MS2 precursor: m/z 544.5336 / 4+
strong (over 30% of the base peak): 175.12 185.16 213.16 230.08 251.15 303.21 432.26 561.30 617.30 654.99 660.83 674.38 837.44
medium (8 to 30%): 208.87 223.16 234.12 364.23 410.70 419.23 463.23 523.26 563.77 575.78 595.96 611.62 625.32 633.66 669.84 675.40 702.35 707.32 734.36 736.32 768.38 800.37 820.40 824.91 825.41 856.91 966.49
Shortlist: {"VILHLKDDQM(+15.99)EYLEEKR": 0.99}
Modifications: oxidation on M10; Calculated mass: 2174.1042 Da; Precursor mass error: +0.5 ppm; Precursor neutral mass: 2174.105 Da; Order not shown by the fragments: V1-I2, D7-M10
Interpreted peaks:
175.12,y1
185.16,a2
213.16,b2
223.16,internal LH-CO
251.15,internal LH
303.21,y2
364.23,internal ILH
419.23,y6 2+
432.26,y3
463.23,y14 4+
561.30,y4
617.30,y14 3+
654.99,y15 3+
660.83,b11-H2O 2+
669.84,b11 2+
674.38,y5
736.32,y11 2+
768.38,y12-CH4SO 2+
800.37,y12 2+
824.91,y13-CH4SO 2+
825.41,y13-CH4SO 2+ isotope
837.44,y6
856.91,y13 2+
966.49,y7

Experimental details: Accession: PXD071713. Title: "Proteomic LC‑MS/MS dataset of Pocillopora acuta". organism=Pocillopora acuta. Sample conditions: material: whole larvae (pool of 10); time: planula larva. Proteins were digested with trypsin. Instrument: Q Exactive HF, HCD.